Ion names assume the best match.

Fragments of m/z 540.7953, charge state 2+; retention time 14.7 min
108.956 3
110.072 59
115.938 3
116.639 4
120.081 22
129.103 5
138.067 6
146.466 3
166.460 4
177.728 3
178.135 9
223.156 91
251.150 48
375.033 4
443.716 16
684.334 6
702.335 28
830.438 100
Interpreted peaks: 830.438 -> y7 | 251.150 -> b2 | 129.103 -> y1-H2O | 223.156 -> a2 | 684.334 -> internal PTRAEE | 110.072 -> imm. H
Shortlist:
* HLPTRAEEK | weak
Observed mass: 1079.576 Da

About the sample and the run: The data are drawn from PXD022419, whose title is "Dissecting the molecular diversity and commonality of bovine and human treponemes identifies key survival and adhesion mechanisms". Digestion was done with trypsin. MS/MS acquired on Q Exactive.